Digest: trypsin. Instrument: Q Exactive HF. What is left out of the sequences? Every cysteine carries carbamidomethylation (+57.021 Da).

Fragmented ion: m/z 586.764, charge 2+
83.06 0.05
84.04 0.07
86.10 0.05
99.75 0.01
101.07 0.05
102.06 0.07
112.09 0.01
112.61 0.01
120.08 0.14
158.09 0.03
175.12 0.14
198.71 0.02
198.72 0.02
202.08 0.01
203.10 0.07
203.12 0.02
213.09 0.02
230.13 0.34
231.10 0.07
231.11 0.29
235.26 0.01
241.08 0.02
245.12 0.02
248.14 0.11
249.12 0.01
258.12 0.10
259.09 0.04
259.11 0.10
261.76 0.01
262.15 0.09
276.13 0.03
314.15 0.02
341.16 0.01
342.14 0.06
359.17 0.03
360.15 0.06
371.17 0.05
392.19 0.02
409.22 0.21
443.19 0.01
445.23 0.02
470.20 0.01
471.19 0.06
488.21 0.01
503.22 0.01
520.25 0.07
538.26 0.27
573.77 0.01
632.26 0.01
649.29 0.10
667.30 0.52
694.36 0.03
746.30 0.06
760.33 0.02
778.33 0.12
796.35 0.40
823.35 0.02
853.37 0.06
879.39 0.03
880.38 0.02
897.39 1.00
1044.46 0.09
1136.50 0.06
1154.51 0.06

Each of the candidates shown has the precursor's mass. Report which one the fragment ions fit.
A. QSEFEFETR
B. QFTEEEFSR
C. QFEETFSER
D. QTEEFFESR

B (QFTEEEFSR). Match counts for b and y ions: 3 for A, 9 for B, 5 for C and 4 for D.

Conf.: very strong, 99%
Fragment annotation: 84.04 (immonium E-H2O), 101.07 (a1), 102.06 (immonium E), 112.09 (immonium R-NH3), 120.08 (immonium F), 158.09 (y1-NH3), 175.12 (y1), 203.10 (internal-TE-CO), 213.09 (internal-TE-H2O), 231.10 (internal-TE), 231.11 (internal-FT-H2O), 241.08 (internal-EE-H2O), 245.12 (y2-NH3), 248.14 (a2), 249.12 (internal-FT), 258.12 (b2-H2O), 259.09 (internal-EE), 259.11 (b2-NH3), 262.15 (y2), 276.13 (b2), 359.17 (b3-H2O), 360.15 (b3-NH3), 392.19 (y3-NH3), 409.22 (y3), 488.21 (b4-H2O), 520.25 (y4-H2O), 538.26 (y4), 649.29 (y5-H2O), 667.30 (y5), 746.30 (b6-H2O), 778.33 (y6-H2O), 796.35 (y6), 879.39 (y7-H2O), 897.39 (y7), 1044.46 (y8)